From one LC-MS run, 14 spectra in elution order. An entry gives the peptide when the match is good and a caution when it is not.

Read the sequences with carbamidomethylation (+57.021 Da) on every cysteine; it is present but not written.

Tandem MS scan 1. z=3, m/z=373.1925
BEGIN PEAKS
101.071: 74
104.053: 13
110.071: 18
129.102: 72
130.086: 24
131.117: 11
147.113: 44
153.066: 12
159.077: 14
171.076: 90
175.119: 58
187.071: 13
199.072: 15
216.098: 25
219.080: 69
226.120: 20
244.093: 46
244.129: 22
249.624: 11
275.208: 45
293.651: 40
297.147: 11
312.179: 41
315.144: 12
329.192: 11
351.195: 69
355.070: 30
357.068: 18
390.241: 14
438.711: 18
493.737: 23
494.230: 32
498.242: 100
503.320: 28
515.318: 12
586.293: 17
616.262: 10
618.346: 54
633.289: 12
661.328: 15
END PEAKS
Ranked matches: {"IQSQNDREK": 0.90}
Modified residues: none; Theoretical neutral mass: 1116.5523 Da
Peak labels:
ion	m/z
imm Q	101.071
y1-H2O	129.102
y1	147.113
y8-NH3^2	494.230
y1-NH3	130.086
y8-H2O^2	493.737
y7^2	438.711
y5	661.328

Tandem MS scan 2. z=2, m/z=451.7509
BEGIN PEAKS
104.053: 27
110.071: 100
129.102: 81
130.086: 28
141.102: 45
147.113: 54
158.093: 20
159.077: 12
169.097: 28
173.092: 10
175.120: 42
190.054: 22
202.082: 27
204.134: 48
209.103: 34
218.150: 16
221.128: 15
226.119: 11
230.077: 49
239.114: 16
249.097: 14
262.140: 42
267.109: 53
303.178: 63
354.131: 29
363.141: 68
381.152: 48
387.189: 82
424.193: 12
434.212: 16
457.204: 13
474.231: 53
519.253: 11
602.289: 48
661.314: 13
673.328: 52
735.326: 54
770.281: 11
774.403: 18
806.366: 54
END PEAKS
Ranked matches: {"KLEQEQK": 0.90}
Modified residues: none; Theoretical neutral mass: 901.4869 Da
Peak labels:
ion	m/z
y3-NH3	387.189
y1-H2O	129.102
y1	147.113
y1-NH3	130.086
y6	774.403
y5	661.314

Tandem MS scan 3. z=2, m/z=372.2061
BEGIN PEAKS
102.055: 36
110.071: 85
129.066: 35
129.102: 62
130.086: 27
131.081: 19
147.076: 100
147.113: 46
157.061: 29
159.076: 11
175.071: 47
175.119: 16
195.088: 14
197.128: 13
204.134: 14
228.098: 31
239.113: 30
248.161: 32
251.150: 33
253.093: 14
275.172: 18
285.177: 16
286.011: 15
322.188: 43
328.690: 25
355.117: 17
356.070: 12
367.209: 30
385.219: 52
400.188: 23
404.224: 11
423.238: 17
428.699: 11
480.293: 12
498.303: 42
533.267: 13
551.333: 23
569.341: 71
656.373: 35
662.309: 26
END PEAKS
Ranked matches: {"SSALHTK": 0.99}
Modified residues: none; Theoretical neutral mass: 742.3974 Da
Peak labels:
ion	m/z
a2	147.076
imm H	110.071
y5	569.341
y1-H2O	129.102
y3	385.219
b2	175.071
y1	147.113
int ALH	322.188
y4	498.303
y6	656.373
int LH	251.150
y2	248.161
b3-H2O	228.098
int HT	239.113
y3-H2O	367.209
b2-H2O	157.061
y1-NH3	130.086
y6^2	328.690
y5-H2O	551.333
int SA-CO	131.081
int ALHT	423.238
y5^2	285.177
y4-H2O	480.293
int SA	159.076

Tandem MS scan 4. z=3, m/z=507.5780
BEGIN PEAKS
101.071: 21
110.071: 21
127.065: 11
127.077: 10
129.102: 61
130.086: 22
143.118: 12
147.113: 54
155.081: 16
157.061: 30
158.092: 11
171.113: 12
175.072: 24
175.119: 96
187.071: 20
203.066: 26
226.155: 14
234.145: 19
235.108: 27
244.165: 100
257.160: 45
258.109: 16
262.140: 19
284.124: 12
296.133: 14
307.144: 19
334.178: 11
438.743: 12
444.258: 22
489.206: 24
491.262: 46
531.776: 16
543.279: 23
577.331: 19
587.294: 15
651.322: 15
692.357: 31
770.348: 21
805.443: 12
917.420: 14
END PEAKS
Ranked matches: {"SDQQGEALDSSQKK": 0.99}
Modified residues: none; Theoretical neutral mass: 1519.7114 Da
Peak labels:
ion	m/z
y1-H2O	129.102
y1	147.113
y6	692.357
b2	203.066
a2	175.072
y1-NH3	130.086
imm Q	101.071
y5	577.331
y10^2	531.776
int GEA	258.109
y11-NH3^2	587.294
y12-NH3^2	651.322
y7	805.443
y8^2	438.743

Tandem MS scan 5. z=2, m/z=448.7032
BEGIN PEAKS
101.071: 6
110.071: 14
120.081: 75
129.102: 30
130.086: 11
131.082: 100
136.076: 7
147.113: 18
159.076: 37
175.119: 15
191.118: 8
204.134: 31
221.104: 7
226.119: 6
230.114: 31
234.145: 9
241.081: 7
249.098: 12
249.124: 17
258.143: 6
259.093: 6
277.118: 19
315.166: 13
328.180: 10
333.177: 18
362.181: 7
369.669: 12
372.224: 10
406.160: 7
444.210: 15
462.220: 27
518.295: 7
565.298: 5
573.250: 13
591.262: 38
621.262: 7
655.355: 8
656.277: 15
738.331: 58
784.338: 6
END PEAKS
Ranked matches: {"SAFEEEGK": 0.99}
Modified residues: none; Theoretical neutral mass: 895.3923 Da
Peak labels:
ion	m/z
a2	131.082
imm F	120.081
y6	738.331
y5	591.262
b2	159.076
y2	204.134
y1-H2O	129.102
y4	462.220
int FE	277.118
y3	333.177
y1	147.113
int FE-CO	249.124
y4-H2O	444.210
y3-H2O	315.166
y5-H2O	573.250
y6^2	369.669
y1-NH3	130.086
int EE-H2O	241.081
int FEE	406.160
int EE	259.093

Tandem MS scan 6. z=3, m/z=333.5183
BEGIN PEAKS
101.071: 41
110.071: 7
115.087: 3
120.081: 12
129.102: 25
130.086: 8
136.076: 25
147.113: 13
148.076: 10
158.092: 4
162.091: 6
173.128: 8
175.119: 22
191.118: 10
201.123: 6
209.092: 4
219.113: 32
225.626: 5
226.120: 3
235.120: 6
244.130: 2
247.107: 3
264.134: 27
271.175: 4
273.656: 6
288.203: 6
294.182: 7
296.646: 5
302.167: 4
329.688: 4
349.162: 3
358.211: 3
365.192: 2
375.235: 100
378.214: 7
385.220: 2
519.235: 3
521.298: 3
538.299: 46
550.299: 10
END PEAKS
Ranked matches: {"DKPHNIFK": 0.99}
Modified residues: none; Theoretical neutral mass: 997.5345 Da
Peak labels:
ion	m/z
y1-H2O	129.102
y1	147.113
imm F	120.081
y1-NH3	130.086
y6^2	378.214
imm H	110.071
y2	294.182
b3-H2O^2	162.091
b5^2	296.646
y5^2	329.688
b2-H2O	226.120
b2	244.130

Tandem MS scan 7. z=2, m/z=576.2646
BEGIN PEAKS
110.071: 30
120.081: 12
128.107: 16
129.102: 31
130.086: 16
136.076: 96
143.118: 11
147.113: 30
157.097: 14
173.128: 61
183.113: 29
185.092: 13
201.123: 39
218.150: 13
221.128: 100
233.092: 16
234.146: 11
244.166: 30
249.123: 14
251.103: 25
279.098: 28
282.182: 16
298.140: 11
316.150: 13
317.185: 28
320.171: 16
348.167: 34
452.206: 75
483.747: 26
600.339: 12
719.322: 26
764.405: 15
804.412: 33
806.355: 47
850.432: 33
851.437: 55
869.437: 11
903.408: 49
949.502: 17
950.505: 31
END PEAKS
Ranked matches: {"TFPSGGEEEAK": 0.99}
Modified residues: none; Theoretical neutral mass: 1150.5142 Da
Peak labels:
ion	m/z
a2	221.128
y9^2	452.206
y9	903.408
y8	806.355
y2-NH3	201.123
y1-H2O	129.102
y1	147.113
y7	719.322
y1-NH3	130.086
b2	249.123
y2	218.150
imm F	120.081

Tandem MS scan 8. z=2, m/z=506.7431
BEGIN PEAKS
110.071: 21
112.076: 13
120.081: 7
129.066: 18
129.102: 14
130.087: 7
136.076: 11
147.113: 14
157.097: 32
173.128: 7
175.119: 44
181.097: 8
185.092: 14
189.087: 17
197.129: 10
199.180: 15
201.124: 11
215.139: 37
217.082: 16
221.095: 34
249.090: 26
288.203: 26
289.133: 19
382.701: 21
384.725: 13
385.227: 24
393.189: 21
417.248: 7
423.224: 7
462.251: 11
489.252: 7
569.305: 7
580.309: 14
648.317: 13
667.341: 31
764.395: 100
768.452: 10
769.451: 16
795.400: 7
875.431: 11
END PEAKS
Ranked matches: {"M(+15.99)TPSYEIR": 0.99}
Modified residues: oxidation on M1; Theoretical neutral mass: 1011.4695 Da
Peak labels:
ion	m/z
y6	764.395
y1	175.119
a2	221.095
y5	667.341
y2	288.203
b2	249.090
y6^2	382.701
y4	580.309
b2-CH4SO	185.092
imm Y	136.076
y3	417.248

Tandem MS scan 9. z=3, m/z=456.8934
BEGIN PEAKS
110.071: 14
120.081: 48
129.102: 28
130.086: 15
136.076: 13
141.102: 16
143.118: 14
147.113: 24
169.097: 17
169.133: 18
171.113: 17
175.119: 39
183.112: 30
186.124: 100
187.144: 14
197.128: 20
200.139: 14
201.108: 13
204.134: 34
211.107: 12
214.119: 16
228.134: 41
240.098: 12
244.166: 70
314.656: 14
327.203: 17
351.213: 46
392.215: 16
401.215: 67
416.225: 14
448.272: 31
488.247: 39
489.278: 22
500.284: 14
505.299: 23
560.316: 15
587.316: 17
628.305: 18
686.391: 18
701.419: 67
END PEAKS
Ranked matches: {"NQHGEVGFVPER": 0.90}
Modified residues: none; Theoretical neutral mass: 1367.6582 Da
Peak labels:
ion	m/z
y3	401.215
imm F	120.081
y1	175.119
imm H	110.071
y4	500.284
y3^2	201.108

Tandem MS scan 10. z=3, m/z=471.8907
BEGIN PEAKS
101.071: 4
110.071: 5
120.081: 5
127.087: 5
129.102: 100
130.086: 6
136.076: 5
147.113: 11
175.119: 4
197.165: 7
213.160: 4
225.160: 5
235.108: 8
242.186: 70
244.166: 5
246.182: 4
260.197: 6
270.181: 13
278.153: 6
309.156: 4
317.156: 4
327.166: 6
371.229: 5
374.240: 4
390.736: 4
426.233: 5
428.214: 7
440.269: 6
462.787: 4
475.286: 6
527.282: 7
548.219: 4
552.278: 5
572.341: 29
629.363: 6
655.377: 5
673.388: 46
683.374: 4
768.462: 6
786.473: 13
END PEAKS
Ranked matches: {"GHEHSIQFAEMK": 0.90}
Modified residues: none; Theoretical neutral mass: 1412.6507 Da
Peak labels:
ion	m/z
y1-H2O	129.102
y1	147.113
y1-NH3	130.086
y2	278.153
imm F	120.081
imm H	110.071
imm Q	101.071
b5	548.219

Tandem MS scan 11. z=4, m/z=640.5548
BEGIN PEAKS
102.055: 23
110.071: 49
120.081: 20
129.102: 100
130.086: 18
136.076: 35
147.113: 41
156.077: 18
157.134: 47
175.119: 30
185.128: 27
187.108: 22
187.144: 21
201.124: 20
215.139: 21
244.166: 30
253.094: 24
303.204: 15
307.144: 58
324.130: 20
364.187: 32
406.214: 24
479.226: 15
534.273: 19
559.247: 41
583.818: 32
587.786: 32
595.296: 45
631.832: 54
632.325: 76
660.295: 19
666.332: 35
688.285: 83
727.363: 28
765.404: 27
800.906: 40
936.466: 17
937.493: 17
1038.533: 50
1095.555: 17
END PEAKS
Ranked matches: {"RGESEEPSSPQSLCHLVAPGHER": 0.90}
Modified residues: only the fixed ones; Theoretical neutral mass: 2558.1932 Da
Peak labels:
ion	m/z
b6	688.285
imm H	110.071
y5	595.296
b5	559.247
y14^2	800.906
y6	666.332
y1	175.119
y7	765.404
imm E	102.055
int GHE	324.130
a6	660.295
y14^3	534.273
y17^2	936.466

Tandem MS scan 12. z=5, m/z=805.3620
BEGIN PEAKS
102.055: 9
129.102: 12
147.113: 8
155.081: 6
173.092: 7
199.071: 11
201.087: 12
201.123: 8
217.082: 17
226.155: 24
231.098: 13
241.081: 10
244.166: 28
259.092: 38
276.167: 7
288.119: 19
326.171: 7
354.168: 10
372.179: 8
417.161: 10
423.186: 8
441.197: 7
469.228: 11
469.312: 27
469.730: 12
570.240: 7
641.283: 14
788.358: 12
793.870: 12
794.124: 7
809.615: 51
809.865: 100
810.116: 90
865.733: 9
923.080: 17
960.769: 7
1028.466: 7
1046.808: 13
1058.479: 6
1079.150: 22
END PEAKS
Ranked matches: {"EEISEAEPGGGSLGDGRPPEESAHEMM(+15.99)EEEEEIPKPK": 0.45, "EEISEAEPGGGSLGDGRPPEESAHEM(+15.99)MEEEEEIPKPK": 0.40}
Peak labels (best match):
ion	m/z
b2	259.092
y2	244.166
y4	469.312
y2-H2O	226.155
y30^3	1079.150
int SEA	288.119
y24^3	923.080
b6-H2O	641.283
y29^3	1046.808
a2	231.098
y1-H2O	129.102
int EEIP	469.228
b2-H2O	241.081
b3-H2O	354.168
int SEAE	417.161
a1	102.055
y22^3	865.733
b3	372.179
y1	147.113
b5-H2O	570.240
b4-H2O	441.197
y25^3	960.769

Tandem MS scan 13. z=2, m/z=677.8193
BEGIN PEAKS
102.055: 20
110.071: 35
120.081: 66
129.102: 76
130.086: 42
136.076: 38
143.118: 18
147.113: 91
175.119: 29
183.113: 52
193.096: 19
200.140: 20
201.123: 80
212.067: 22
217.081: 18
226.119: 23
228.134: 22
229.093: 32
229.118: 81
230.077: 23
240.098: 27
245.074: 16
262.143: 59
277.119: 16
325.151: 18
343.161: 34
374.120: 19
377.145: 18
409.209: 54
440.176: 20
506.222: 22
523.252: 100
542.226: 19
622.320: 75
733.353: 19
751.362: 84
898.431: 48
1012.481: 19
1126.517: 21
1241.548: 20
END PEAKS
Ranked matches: {"LDNNFEVNFDK": 0.99}
Modified residues: none; Theoretical neutral mass: 1353.6201 Da
Peak labels:
ion	m/z
y4	523.252
y1	147.113
y6	751.362
b2	229.118
a2	201.123
y1-H2O	129.102
y5	622.320
imm F	120.081
y2	262.143
y3	409.209
y7	898.431
y1-NH3	130.086
b3	343.161
int NN	229.093
int DN	230.077
y4-NH3	506.222
y9	1126.517
b4-NH3	440.176
imm E	102.055
y10	1241.548
y6-H2O	733.353
y8	1012.481
b3-H2O	325.151
int NFD	377.145
int FE	277.119

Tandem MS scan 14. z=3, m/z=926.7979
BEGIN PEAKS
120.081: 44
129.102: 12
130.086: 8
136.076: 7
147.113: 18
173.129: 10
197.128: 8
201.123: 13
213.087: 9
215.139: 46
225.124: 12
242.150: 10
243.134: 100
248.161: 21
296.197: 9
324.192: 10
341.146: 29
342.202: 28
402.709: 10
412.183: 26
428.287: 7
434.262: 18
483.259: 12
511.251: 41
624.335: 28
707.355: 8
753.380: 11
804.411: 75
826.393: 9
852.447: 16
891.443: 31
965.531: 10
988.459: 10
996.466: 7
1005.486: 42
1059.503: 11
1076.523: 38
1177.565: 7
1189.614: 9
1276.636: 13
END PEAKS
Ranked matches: {"ELVPDQAVISDSTFSLANSPGSESVTK": 0.99}
Modified residues: none; Theoretical neutral mass: 2777.3607 Da
Peak labels:
ion	m/z
b2	243.134
y8	804.411
a2	215.139
imm F	120.081
y10	1005.486
int PDQAV	511.251
y11	1076.523
y9	891.443
int PDQ	341.146
b3	342.202
int PDQAVI	624.335
int PDQA	412.183
y2	248.161
y4	434.262
y1	147.113
b8	852.447
int IS	201.123
y13	1276.636
b2-H2O	225.124
y1-H2O	129.102
y11-NH3	1059.503
b7	753.380
y8^2	402.709
y10-NH3	988.459
b3-H2O	324.192
int IS-CO	173.129
b9	965.531
int PD	213.087
y12	1189.614
y7	707.355
int VP	197.128
y1-NH3	130.086

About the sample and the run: Organisms in this study: Homo sapiens and Mus musculus. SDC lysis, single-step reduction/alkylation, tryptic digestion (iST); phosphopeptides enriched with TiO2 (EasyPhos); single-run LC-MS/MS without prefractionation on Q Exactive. Digestion was done with trypsin. Which instrument and fragmentation? Q Exactive and HCD.